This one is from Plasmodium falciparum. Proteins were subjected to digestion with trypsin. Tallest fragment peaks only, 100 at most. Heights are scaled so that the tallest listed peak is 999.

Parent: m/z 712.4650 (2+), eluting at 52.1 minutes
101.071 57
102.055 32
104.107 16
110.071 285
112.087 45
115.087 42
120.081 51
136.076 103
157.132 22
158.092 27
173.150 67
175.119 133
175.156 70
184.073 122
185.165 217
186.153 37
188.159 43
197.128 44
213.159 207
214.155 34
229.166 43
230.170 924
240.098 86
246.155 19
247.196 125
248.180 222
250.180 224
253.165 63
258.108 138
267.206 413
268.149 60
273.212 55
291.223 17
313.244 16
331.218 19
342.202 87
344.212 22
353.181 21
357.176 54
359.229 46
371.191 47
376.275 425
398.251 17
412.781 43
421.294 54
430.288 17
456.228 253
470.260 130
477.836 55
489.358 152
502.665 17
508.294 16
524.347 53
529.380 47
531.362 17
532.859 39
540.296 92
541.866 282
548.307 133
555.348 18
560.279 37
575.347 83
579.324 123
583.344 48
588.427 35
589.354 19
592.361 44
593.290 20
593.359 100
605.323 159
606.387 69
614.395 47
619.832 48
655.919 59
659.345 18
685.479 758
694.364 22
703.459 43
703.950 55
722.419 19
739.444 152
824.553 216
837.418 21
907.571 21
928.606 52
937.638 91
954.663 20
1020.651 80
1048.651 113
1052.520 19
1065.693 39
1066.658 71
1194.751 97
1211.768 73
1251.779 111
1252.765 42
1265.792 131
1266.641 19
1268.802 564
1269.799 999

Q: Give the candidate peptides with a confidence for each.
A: IVEQIRPVIK[TMT6plex] [very high]

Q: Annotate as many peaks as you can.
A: Q immonium = 101.07, E immonium = 102.06, R-NH3 immonium = 112.09, a2 = 185.17, b2 = 213.16, whole tag = 230.17, b3 = 342.20, int(EQI-H2O) = 353.18, int(VEQ) = 357.18, int(EQI) = 371.19, y1 = 376.28, int(QIR) = 398.25, y5-NH3++ = 412.78, y5++ = 421.29, b4 = 470.26, y6++ = 477.84, y2 = 489.36, y7++ = 541.87, a5 = 555.35, b5 = 583.34, y3 = 588.43, y8++ = 606.39, y9++ = 655.92, y4 = 685.48, prec-H2O++ = 703.46, prec-NH3++ = 703.95, b6-NH3 = 722.42, b6 = 739.44, y5-NH3 = 824.55, y6-NH3 = 937.64, y6 = 954.66, a9 = 1020.65, b9 = 1048.65, y7-NH3 = 1065.69, y8 = 1211.77

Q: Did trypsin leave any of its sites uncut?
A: None present.

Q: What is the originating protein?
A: Inner membrane complex protein 1g, putative (PF3D7_0525800, Q8I3K7), residues 72 to 81.

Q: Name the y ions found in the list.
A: y1, y2, y3, y4, y5, y6, y7, y8 and y9.